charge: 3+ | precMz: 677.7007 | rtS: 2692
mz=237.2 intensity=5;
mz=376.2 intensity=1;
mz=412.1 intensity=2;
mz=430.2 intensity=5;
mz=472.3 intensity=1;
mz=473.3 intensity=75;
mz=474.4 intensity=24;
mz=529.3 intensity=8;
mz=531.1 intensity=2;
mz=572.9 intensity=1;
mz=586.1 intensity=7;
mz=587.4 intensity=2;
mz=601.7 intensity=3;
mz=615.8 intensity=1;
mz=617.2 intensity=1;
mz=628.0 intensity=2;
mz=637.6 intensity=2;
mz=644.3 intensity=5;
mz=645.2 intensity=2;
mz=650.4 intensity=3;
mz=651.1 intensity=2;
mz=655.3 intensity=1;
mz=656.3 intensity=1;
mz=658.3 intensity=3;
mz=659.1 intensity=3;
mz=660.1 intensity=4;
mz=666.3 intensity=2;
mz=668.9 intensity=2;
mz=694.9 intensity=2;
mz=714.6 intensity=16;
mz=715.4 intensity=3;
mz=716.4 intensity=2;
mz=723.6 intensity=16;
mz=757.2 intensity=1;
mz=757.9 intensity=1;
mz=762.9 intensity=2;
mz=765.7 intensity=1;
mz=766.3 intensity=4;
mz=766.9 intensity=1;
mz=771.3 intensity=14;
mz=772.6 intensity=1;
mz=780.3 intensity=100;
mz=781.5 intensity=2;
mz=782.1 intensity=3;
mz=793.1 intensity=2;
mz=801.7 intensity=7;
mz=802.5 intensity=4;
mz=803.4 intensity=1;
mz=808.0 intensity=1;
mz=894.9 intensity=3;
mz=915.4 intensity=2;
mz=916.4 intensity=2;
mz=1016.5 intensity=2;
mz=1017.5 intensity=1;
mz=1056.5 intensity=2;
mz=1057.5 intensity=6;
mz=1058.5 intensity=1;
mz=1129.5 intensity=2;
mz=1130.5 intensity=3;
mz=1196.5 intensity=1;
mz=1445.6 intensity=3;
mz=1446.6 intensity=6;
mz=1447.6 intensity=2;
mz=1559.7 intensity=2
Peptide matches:
* GGDTVTLNETDLTQIPK[+229.1629] (prob. 0.99)
PTMs: a TMT 6/10/11-plex tag on K17; Molecular formula: C84[13C]4H148N21[15N]O32; Calculated mass: 2030.0735 Da; Error: +3.4 ppm; Matched intensity: 70%; Bonds covered: 4 of 16; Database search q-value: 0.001; Protein match: Acid stress chaperone HdeB (hdeB, P0AET2); Residues: 66-82; Precursor neutral mass: 2030.080 Da
Assigned peaks: 780.3: b15++, 473.3: y2, 474.4: y2 M+1, 723.6: b14++, 714.6: y4 or b14-H2O++, 771.3: b15-H2O++ or b15-NH3++, 801.7: y12++, 237.2: y2++, 644.3: b7, 430.2: b5, 1445.6: b14, 650.4: b13-H2O++, 645.2: b7 M+1

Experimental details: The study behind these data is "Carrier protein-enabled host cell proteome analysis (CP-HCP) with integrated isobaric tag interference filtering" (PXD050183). The sample analysed here came from Escherichia coli. Experimental condition: strain: DH5-alpha; material: cell lysate digest; medium: LB broth. Protease for the digest: trypsin. Run on Orbitrap Fusion, fragmented with CID. Fragment tolerance: 0.5 m/z.